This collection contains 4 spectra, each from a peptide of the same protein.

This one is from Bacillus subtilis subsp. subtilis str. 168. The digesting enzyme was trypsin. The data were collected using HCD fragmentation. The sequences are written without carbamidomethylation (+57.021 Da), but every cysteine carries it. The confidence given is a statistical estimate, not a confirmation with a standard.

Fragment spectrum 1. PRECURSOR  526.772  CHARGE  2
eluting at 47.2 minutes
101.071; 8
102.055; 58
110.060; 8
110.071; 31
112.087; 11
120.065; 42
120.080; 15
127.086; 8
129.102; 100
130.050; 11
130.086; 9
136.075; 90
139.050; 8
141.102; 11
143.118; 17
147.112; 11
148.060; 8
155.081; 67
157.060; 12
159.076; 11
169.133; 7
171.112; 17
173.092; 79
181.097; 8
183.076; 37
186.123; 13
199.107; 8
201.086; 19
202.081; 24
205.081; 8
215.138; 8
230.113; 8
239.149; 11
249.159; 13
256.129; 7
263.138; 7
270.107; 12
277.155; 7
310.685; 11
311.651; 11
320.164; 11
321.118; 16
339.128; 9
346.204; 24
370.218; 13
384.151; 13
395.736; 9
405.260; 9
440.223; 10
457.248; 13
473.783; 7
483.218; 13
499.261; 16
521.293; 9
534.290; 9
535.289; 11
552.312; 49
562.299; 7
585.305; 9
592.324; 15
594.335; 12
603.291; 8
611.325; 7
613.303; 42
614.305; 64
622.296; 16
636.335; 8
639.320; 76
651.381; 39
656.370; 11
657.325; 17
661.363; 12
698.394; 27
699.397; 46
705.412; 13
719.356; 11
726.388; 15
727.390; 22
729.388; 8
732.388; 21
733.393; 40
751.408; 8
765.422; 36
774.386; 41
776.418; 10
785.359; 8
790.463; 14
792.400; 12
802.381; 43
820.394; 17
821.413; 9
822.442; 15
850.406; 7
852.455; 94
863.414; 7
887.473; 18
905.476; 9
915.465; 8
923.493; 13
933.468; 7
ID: EASNVRYLT
Probability correct: 99%
Peak labels:
- 120.065: y1
- 552.312: y4
- 651.381: y5
- 765.422: y6
- 852.455: y7
- 923.493: y8
- 201.086: b2
- 657.325: b6
- 820.394: b7
- 933.468: b8
- 215.138: y2-H2O
- 535.289: y4-NH3
- 905.476: y8-H2O
- 183.076: b2-H2O
- 270.107: b3-H2O
- 384.151: b4-H2O
- 483.218: b5-H2O
- 639.320: b6-H2O
- 320.164: b6-H2O^2+
- 802.381: b7-H2O
- 915.465: b8-H2O
- 102.055: a1
- 173.092: a2
- 792.400: a7
- 370.218: int(NVR)
- 457.248: int(SNVR)
- 112.087: imm(R-NH3)
- 136.075: imm(Y)

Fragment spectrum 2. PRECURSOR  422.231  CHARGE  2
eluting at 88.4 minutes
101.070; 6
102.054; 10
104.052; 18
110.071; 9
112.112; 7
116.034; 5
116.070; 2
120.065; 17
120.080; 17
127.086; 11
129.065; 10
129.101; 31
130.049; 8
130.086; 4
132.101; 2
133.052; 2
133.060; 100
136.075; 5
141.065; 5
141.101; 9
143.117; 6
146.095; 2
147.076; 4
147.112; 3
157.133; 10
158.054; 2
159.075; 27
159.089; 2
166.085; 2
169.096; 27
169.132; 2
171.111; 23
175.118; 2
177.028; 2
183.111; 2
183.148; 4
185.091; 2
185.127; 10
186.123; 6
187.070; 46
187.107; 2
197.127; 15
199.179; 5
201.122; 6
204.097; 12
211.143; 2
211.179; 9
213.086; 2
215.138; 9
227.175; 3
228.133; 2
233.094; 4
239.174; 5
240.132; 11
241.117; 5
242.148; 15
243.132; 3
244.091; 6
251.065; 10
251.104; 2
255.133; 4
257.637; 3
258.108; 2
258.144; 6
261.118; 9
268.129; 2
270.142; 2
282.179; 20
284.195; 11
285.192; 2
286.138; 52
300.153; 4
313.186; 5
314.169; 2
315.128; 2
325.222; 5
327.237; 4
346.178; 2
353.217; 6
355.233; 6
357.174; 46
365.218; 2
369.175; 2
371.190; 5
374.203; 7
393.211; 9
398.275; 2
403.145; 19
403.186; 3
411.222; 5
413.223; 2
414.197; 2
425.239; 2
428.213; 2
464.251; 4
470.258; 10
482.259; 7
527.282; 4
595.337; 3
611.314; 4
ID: DAVAIIGAN
Probability correct: 99%
Peak labels:
- 133.060: y1
- 204.097: y2
- 261.118: y3
- 374.203: y4
- 187.070: b2
- 286.138: b3
- 357.174: b4
- 470.258: b5
- 116.034: y1-NH3
- 244.091: y3-NH3
- 268.129: b3-H2O
- 159.075: a2
- 258.144: a3
- 413.223: precursor-H2O^2+
- 242.148: int(AVA)
- 284.195: int(VAI)
- 355.233: int(AVAI)

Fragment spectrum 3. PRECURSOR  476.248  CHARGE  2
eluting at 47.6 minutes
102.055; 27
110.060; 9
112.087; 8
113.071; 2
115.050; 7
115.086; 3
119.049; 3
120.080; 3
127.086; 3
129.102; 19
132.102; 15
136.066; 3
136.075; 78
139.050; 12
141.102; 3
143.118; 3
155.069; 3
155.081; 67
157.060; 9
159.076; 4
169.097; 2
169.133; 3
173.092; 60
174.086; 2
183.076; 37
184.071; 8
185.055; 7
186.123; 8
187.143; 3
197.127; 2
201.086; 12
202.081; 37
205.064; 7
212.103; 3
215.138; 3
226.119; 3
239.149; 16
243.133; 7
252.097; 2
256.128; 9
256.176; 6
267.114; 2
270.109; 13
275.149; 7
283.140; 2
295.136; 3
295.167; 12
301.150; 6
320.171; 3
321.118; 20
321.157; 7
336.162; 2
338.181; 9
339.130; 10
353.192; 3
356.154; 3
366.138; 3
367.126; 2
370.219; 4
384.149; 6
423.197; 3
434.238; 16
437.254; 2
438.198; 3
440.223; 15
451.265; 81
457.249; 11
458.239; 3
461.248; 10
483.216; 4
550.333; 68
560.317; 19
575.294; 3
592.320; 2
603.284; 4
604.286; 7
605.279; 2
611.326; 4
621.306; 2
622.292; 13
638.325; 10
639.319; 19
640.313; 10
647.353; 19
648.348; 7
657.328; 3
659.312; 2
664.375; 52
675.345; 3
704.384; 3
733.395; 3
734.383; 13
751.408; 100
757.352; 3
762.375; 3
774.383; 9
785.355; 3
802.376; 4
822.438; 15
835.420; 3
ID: EASNVRYL
Probability correct: 99%
Peak labels:
- 132.102: y1
- 295.167: y2
- 451.265: y3
- 550.333: y4
- 664.375: y5
- 751.408: y6
- 822.438: y7
- 201.086: b2
- 657.328: b6
- 434.238: y3-NH3
- 647.353: y5-NH3
- 733.395: y6-H2O
- 734.383: y6-NH3
- 183.076: b2-H2O
- 270.109: b3-H2O
- 384.149: b4-H2O
- 483.216: b5-H2O
- 639.319: b6-H2O
- 640.313: b6-NH3
- 802.376: b7-H2O
- 102.055: a1
- 173.092: a2
- 159.076: int(AS)
- 174.086: int(SN-CO)
- 184.071: int(SN-H2O)
- 202.081: int(SN)
- 256.176: int(VR)
- 283.140: int(SNV-H2O)
- 301.150: int(SNV)
- 320.171: int(RY)
- 370.219: int(NVR)
- 457.249: int(SNVR)
- 112.087: imm(R-NH3)
- 136.075: imm(Y)

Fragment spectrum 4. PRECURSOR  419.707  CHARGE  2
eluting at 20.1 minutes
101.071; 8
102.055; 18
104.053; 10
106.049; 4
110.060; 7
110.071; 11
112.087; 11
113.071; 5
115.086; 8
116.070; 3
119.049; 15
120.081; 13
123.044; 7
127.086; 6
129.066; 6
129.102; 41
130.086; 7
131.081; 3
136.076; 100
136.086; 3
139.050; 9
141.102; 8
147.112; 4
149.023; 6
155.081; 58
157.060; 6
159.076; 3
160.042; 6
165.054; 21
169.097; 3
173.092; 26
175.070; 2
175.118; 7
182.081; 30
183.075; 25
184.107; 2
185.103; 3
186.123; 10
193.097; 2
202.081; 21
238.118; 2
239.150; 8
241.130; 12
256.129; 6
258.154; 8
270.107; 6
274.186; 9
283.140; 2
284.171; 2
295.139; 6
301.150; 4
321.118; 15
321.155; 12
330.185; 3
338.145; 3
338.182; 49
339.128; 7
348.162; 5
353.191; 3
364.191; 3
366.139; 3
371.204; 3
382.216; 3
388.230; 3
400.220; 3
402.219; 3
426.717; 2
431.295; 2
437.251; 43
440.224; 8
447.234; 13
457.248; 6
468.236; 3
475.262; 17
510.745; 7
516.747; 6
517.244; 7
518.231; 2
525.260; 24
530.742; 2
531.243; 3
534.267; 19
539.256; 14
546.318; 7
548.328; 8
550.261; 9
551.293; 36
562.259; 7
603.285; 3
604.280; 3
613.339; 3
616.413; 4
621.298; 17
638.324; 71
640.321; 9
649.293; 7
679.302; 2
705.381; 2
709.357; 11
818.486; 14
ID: EASNVRY
Probability correct: 99%
Peak labels:
- 182.081: y1
- 338.182: y2
- 437.251: y3
- 551.293: y4
- 638.324: y5
- 709.357: y6
- 321.155: y2-NH3
- 534.267: y4-NH3
- 621.298: y5-NH3
- 183.075: b2-H2O
- 270.107: b3-H2O
- 102.055: a1
- 173.092: a2
- 131.081: int(AS-CO)
- 159.076: int(AS)
- 202.081: int(SN)
- 283.140: int(SNV-H2O)
- 301.150: int(SNV)
- 457.248: int(SNVR)
- 112.087: imm(R-NH3)
- 136.076: imm(Y)

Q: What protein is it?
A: NADH dehydrogenase-like protein YjlD (yjlD, P80861).

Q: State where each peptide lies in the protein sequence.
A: DAVAIIGAN (352-360), EASNVRY (374-380), EASNVRYL (374-381), EASNVRYLT (374-382).

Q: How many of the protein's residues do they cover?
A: 18 of 392 residues covered (5%).